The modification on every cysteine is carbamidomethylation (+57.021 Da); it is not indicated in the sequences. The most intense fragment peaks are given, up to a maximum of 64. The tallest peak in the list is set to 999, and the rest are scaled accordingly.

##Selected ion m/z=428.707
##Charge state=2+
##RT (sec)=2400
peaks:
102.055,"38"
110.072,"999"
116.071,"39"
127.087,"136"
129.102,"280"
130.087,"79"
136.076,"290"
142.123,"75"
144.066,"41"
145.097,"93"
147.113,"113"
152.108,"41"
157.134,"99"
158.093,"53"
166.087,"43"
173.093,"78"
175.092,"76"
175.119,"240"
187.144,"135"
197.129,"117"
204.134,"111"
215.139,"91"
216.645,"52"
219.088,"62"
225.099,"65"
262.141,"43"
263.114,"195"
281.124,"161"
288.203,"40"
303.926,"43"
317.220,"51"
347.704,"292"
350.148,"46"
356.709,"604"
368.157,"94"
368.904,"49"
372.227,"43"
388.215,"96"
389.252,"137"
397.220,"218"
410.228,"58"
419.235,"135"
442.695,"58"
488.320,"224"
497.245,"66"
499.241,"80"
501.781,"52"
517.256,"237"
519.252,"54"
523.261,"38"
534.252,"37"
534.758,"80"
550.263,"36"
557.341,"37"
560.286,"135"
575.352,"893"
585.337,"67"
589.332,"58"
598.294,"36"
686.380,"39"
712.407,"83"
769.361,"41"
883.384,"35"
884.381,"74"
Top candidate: VMQFM(ox)GK
Conf.: 0.60
Could also be: VM(ox)QFMGK - 0.25
From protein: Sulfotransferase 1C2 (Sult1c2, Q9D939) | Location: 208-214 | Species: Mus musculus
Assignments for the leading candidate: 129.102 is y1-H2O | 147.113 is y1 | 204.134 is y2 | 130.087 is y1-NH3

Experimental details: Sample: Mus musculus. Experimental condition: genotype: wild type; health: healthy. Enzyme used for proteolysis: trypsin. Tandem mass spectra were obtained on Q Exactive HF-X by means of HCD fragmentation.